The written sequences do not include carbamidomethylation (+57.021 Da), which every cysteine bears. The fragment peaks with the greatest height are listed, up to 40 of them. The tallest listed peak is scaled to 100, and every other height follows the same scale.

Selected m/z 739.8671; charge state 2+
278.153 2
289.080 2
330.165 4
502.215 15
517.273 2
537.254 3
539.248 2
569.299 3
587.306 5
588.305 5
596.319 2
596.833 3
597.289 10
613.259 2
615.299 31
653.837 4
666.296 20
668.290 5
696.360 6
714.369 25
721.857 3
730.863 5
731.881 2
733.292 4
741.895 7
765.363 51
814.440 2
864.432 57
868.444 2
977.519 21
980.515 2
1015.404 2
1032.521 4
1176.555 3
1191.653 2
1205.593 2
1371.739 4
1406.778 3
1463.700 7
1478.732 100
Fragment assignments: 278.153 y2 +MK, 537.254 y4 +CV, 666.296 y5 +E, 765.363 y6 +V, 864.432 y7 +V, 977.519 y8 +L, 1191.653 y9 +K(hib), 653.837 y10²⁺ +D, 502.215 b4, 615.299 b5 +L, 714.369 b6 +V, 597.289 b5-H2O, 696.360 b6-H2O, 587.306 a5, 730.863 precursor-H2O²⁺, 1478.732 precursor, 330.165 DK(hib) internal
Top hit: DGDK(hib)LVVECVMK (0.90)
Calculated mass: 1477.7157 Da | Precursor mass error: +2.7 ppm | Explained intensity: 83% | Backbone bonds with an ion: 8 of 11 | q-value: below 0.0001 | Protein's organism: Mus musculus | Measured neutral mass: 1477.720 Da

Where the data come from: The sample comes from Mus musculus. Sample details: material: kidney. Protein cleavage by trypsin. What were the spectra measured on? timsTOF Pro. Peaks come from MaxQuant's processed lists, in which most multiply charged fragments are given as 1+.